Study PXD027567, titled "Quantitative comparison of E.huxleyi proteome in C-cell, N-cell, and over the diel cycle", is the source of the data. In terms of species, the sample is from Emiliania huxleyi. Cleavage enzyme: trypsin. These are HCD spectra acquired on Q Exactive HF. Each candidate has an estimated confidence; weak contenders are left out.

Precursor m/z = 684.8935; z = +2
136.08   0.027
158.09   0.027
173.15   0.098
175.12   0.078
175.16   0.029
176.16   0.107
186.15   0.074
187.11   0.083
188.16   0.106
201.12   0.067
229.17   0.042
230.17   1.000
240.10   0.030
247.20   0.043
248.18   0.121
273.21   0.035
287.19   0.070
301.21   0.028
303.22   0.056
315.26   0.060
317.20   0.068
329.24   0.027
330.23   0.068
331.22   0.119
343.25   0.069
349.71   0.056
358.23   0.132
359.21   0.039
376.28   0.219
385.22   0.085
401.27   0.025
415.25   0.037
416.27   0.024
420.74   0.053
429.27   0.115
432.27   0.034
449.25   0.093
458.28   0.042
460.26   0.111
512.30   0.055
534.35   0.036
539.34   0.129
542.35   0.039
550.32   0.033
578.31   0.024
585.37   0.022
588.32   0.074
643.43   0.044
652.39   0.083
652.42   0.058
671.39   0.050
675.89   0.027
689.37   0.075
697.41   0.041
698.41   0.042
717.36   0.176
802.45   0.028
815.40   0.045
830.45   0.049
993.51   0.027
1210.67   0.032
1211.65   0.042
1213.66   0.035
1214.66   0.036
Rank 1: [TMT6plex]-TEQEIYK[TMT6plex], high, 99%
PTMs: a TMT 6/10/11-plex tag on the N-terminus and a TMT 6/10/11-plex tag on K7; Molecular formula: C56[13C]8H103N11[15N]2O19; Theoretical neutral mass: 1367.7702 Da; Mass error: +1.6 ppm; Explained intensity: 45%; Neutral mass: 1367.772 Da
Interpreted peaks:
136.08   0.027 [Y immonium]
158.09   0.027 [?]
173.15   0.098 [?]
175.12   0.078 [?]
175.16   0.029 [?]
176.16   0.107 [?]
186.15   0.074 [?]
187.11   0.083 [?]
188.16   0.106 [?]
201.12   0.067 [?]
229.17   0.042 [?]
230.17   1.000 [tag ion]
240.10   0.030 [?]
247.20   0.043 [?]
248.18   0.121 [?]
273.21   0.035 [?]
287.19   0.070 [?]
301.21   0.028 [?]
303.22   0.056 [a1]
315.26   0.060 [?]
317.20   0.068 [?]
329.24   0.027 [?]
330.23   0.068 [?]
331.22   0.119 [b1]
343.25   0.069 [?]
349.71   0.056 [?]
358.23   0.132 [?]
359.21   0.039 [?]
376.28   0.219 [y1]
385.22   0.085 [?]
401.27   0.025 [?]
415.25   0.037 [?]
416.27   0.024 [?]
420.74   0.053 [?]
429.27   0.115 [?]
432.27   0.034 [a2]
449.25   0.093 [?]
458.28   0.042 [?]
460.26   0.111 [b2]
512.30   0.055 [?]
534.35   0.036 [?]
539.34   0.129 [y2]
542.35   0.039 [?]
550.32   0.033 [?]
578.31   0.024 [?]
585.37   0.022 [?]
588.32   0.074 [b3]
643.43   0.044 [?]
652.39   0.083 [?]
652.42   0.058 [y3]
671.39   0.050 [?]
675.89   0.027 [p-H2O^2]
689.37   0.075 [a4]
697.41   0.041 [?]
698.41   0.042 [?]
717.36   0.176 [b4]
802.45   0.028 [a5]
815.40   0.045 [?]
830.45   0.049 [b5]
993.51   0.027 [b6]
1210.67   0.032 [?]
1211.65   0.042 [?]
1213.66   0.035 [?]
1214.66   0.036 [?]